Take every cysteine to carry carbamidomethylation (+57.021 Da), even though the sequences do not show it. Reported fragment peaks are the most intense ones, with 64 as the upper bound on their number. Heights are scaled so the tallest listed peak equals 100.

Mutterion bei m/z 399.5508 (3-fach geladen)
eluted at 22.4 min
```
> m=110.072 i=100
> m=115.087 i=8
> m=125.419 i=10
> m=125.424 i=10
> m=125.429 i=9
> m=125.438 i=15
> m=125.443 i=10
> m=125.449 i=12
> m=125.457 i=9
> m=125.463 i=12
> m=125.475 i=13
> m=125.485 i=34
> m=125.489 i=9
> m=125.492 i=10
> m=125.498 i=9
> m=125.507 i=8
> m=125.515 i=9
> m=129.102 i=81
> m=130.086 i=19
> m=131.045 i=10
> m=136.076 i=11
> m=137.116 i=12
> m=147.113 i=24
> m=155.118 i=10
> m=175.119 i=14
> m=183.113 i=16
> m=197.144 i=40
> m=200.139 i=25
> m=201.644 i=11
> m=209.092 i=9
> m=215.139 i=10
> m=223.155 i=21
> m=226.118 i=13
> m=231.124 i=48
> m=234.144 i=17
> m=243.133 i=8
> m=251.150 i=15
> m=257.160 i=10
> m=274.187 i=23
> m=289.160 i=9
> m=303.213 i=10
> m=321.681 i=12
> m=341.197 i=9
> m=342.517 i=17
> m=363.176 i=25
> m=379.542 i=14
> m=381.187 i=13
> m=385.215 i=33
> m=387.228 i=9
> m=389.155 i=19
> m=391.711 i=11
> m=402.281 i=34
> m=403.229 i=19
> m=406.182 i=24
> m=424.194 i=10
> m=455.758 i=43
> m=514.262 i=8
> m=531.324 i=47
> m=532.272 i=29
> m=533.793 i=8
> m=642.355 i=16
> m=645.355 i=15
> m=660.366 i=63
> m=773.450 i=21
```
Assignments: {"y1": 147.113, "y2": 303.213, "y3": 402.281, "y3^2+": 201.644, "y4": 531.324, "y5": 660.366, "y6": 773.450, "y6^2+": 387.228, "y7^2+": 455.758, "b3": 424.194, "y1-18": 129.102, "y1-17": 130.086, "y4-18^2+": 257.160, "y5-18": 642.355, "y5-18^2+": 321.681, "b3-18": 406.182, "a1": 131.045, "int EEVR": 514.262, "immonium H": 110.072}
Top hit: [Carbamyl]-DKHIEEVRK (99%)
Modifications: carbamylation on the N-terminus
Monoisotopic mass: 1195.6309 Da
Error: -0.3 ppm
Cleavages seen: 7 of 8
Source protein: Stathmin (STMN1, P16949)
Taxon: Homo sapiens
Precursor neutral mass: 1195.631 Da
Residues whose order the peaks leave open: D1-K2

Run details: Sample from Homo sapiens. Sample details: material: Burkitt lymphoma cells; extract: whole proteome; method: Q Exactive LC-MS/MS. The digest was prepared with trypsin. How were the ions fragmented? By HCD.